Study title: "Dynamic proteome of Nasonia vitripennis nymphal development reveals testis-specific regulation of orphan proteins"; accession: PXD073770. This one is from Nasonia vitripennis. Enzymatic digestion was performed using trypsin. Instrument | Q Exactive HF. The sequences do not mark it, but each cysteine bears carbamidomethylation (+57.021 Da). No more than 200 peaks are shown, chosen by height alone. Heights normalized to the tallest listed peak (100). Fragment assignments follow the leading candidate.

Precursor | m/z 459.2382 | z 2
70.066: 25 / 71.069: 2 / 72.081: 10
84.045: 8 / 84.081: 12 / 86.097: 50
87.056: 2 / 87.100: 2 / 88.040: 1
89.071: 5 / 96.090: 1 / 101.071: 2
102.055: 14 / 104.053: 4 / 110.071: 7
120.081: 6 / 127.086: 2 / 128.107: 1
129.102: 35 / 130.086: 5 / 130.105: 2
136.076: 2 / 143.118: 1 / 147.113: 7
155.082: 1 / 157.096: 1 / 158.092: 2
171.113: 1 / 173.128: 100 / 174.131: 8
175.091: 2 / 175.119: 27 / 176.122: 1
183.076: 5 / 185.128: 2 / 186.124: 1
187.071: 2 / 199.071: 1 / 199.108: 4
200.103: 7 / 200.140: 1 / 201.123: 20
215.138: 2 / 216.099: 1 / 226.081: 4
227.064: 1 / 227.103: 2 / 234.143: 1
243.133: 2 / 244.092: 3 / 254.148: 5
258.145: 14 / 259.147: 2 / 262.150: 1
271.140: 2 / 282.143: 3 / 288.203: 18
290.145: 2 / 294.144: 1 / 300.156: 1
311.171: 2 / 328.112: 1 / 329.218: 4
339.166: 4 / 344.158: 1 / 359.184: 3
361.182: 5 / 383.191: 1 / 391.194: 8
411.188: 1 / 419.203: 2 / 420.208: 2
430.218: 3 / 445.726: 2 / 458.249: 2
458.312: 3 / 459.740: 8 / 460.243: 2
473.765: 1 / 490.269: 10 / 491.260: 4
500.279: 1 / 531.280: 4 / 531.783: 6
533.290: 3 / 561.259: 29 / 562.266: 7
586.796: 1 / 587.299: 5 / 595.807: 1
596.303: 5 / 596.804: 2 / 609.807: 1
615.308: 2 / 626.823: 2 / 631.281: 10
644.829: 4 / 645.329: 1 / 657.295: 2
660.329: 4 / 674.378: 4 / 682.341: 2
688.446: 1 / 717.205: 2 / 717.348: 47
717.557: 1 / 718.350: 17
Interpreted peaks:
immonium V 72.081
immonium E-H2O 84.045
immonium L/I 86.097
immonium L/I M+1 87.100
immonium D 88.040
immonium E 102.055
int GV-CO 129.102
int GV-CO M+1 130.105
int IG-CO 143.118
int GV 157.096
y1-NH3 158.092
int IG 171.113
a2 173.128
a2 M+1 174.131
y1 175.119
y1 M+1 176.122
int AD 187.071
b2 201.123
b3 258.145
b3 M+1 259.147
int VAE-H2O 282.143
y2 290.145
int VAE 300.156
y3-NH3 344.158
y7++ 359.184
y3 361.182
y5 561.259
y5 M+1 562.266
y6 660.329
y7 717.348
y7 M+1 718.350
Best hit: SIGVAEADR
Chance of being right: 0.99
Close rivals: none found
Mods: none
Molecular formula: C37H64N12O15
Calculated mass: 916.4614 Da
Error: +0.5 ppm
Matched intensity: 61%
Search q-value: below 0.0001
Source protein: Band 7 domain-containing protein (A0A7M7H8W5)
Protein positions: 332-340
Measured neutral mass: 916.462 Da
Order not fixed by the main ion series: S1-I2, A5-E6